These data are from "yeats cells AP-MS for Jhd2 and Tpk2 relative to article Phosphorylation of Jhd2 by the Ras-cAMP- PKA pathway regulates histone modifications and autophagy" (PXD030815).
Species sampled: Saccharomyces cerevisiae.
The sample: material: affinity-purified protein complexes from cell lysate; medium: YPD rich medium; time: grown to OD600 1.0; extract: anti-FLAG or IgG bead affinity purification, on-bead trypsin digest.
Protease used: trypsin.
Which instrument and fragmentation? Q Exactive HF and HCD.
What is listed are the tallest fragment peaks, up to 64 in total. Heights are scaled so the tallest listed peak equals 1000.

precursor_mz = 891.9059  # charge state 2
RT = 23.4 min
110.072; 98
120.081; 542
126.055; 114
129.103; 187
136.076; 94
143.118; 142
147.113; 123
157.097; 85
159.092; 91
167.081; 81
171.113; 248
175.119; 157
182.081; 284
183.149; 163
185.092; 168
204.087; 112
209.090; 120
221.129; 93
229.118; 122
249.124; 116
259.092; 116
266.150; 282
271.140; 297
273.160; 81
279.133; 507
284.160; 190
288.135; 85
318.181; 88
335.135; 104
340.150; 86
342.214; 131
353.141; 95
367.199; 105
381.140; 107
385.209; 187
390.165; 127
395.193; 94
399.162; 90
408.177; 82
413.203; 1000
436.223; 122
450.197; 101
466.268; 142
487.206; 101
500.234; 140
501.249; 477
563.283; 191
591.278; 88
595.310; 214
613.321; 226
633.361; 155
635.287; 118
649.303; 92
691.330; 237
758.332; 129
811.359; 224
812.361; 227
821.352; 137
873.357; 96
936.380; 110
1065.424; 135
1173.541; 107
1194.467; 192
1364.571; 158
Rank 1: VAFTGLEEDGETEEEK
Estimated confidence: 90%
Share of listed intensity explained: 20%
Bond coverage: 9 of 15
Ion assignments:
Imm-F: 120.081
b2: 171.113
y10: 1194.467
y1-H2O: 129.103
y12: 1364.571
a2: 143.118
y7: 821.352
y9: 1065.424
y1: 147.113
y5: 635.287
y8: 936.380
b3: 318.181